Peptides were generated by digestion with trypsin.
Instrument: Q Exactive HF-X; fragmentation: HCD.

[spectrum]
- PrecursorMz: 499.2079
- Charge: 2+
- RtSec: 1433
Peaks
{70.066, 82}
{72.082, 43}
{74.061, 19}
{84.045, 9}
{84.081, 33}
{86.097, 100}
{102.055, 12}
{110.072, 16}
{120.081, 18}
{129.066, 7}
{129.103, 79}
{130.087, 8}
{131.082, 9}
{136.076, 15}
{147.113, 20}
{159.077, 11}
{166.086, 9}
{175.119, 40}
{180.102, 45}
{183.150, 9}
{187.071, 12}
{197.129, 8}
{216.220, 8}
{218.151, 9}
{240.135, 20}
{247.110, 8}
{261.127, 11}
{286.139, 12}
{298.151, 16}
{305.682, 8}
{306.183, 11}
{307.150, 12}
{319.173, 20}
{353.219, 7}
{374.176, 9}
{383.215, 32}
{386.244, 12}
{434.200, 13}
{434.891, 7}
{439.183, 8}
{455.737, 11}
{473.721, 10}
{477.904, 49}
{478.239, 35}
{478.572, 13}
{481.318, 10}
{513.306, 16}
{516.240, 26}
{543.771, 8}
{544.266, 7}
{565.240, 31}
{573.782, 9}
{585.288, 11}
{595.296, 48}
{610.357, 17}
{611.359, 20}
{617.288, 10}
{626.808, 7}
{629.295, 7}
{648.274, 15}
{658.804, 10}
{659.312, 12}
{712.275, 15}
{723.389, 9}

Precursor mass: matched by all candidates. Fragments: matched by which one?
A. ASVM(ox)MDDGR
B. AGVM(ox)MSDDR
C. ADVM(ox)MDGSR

Choose C, ADVM(ox)MDGSR. Number of matched b and y ions: 2 for A, 2 for B and 7 for C.

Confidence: 98%
Explained peaks:
- 72.082: V immonium
- 175.119: y1+
- 565.240: y5+
- 319.173: y3+
- 712.275: y6+
- 648.274: y6-CH4SO+
- 434.200: y4+
- 187.071: b2+
- 286.139: b3+
- 159.077: a2+